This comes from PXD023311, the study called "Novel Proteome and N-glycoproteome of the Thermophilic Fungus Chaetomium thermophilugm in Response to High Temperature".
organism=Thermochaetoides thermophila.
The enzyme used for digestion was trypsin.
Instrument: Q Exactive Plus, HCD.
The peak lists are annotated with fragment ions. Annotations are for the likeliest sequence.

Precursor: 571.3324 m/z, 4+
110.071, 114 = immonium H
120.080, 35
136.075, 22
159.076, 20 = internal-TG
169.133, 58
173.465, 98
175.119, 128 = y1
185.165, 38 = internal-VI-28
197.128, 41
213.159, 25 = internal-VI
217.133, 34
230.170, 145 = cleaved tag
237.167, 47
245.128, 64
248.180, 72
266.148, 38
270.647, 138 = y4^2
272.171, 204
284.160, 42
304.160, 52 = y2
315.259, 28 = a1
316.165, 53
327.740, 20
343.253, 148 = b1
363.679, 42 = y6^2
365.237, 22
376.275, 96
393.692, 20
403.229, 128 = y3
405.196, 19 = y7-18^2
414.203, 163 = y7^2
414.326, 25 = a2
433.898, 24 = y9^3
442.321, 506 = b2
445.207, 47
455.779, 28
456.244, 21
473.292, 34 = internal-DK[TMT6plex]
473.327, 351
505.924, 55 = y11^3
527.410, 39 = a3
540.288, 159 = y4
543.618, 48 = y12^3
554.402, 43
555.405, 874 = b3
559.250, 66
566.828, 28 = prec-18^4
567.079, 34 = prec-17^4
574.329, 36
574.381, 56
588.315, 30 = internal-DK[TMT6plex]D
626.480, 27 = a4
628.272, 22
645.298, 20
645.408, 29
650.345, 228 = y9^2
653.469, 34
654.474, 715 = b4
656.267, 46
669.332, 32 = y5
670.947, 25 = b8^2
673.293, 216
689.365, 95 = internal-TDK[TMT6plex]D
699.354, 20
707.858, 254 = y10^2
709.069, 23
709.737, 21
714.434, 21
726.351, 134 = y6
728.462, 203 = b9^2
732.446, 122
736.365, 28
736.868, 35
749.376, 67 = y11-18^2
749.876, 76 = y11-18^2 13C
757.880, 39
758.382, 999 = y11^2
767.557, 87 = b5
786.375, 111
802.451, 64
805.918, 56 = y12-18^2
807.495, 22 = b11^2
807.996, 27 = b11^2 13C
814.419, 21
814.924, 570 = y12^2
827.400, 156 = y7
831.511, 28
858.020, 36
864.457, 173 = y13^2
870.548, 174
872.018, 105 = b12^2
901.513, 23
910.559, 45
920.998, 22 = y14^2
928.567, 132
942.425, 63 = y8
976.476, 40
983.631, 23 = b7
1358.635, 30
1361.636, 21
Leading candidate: [TMT6plex]-LVIVITDK[TMT6plex]DTGEHVER
Confidence: confident
Runners-up: none in contention
Modifications: a TMT 6/10/11-plex tag on the N-terminus and a TMT 6/10/11-plex tag on K8; Chemical formula: C95[13C]8H174N24[15N]2O31; Theoretical neutral mass: 2281.3047 Da; Explained intensity: 70%; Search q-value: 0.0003; Protein's organism: Chaetomium thermophilum; Stretches of unproven order: none